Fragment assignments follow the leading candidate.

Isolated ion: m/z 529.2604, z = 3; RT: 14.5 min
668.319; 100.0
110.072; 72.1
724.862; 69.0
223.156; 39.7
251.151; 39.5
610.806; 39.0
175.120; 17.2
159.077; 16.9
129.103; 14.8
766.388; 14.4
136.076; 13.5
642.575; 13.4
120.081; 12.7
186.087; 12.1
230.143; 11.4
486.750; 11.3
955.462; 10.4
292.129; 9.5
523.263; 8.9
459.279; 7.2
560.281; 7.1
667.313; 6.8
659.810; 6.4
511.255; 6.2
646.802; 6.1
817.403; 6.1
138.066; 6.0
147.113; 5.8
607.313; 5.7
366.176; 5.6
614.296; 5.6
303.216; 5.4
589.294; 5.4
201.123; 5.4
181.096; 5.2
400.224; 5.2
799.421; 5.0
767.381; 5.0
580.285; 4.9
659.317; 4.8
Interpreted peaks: 175.120 is y1 | 459.279 is y3 | 230.143 is y3 2+ | 486.750 is y8 2+ | 560.281 is y9 2+ | 610.806 is y10 2+ | 668.319 is y11 2+ | 724.862 is y12 2+ | 251.151 is b2 | 366.176 is b3 | 614.296 is b5 | 955.462 is y8-NH3 | 659.317 is y11-H2O 2+ | 659.810 is y11-NH3 2+ | 223.156 is a2 | 523.263 is precursor-H2O 3+ | 110.072 is immonium H | 120.081 is immonium F
Best candidate: HLDTFPTEADRQR - near certain, 99%
Chemical formula: C67H104N22O23 | Calculated monoisotopic mass: 1584.7645 Da | Explained intensity: 72% | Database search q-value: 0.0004 | Source protein: Cilia- and flagella-associated protein 77 (CFAP77, Q6ZQR2) | Taxon: Homo sapiens | Observed mass: 1584.759 Da

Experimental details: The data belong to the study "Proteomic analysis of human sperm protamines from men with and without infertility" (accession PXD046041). Source organism: Homo sapiens. Conditions of this sample: material: sperm; extract: acid-extracted protamines, gel bands of protamine 1 and 2. The protease used was trypsin. The peptides were measured on Orbitrap Fusion Lumos.